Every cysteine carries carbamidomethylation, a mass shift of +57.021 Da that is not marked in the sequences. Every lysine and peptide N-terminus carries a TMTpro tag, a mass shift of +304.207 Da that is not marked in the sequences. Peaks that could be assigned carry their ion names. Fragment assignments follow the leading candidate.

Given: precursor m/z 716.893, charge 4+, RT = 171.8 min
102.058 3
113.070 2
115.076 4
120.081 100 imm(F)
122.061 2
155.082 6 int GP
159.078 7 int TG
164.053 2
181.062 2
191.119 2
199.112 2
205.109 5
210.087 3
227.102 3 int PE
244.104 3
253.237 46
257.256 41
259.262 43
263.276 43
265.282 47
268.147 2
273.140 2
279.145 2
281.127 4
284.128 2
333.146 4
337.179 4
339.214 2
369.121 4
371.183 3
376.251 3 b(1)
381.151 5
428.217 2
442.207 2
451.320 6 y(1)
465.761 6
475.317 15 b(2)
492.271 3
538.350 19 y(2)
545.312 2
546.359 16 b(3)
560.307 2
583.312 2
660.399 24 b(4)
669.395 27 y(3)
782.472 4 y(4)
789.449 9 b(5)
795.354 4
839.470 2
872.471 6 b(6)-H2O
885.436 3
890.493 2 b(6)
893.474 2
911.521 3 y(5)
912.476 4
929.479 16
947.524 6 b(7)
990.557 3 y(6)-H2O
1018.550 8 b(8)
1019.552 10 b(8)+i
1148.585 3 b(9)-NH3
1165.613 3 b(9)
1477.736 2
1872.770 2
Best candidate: AVANETGAFFFLINGPEIMSK (firm)
Formula: C120[13C]14H208N26[15N]4O36S; Share of listed intensity explained: 45%; Backbone bonds with an ion: 14 of 20; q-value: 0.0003; Measured neutral mass: 2863.543 Da

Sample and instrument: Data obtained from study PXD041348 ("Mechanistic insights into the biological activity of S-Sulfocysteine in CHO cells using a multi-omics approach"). Material from Cricetulus griseus was analysed. Cleavage enzyme: trypsin. Instrument for these spectra: timsTOF Pro.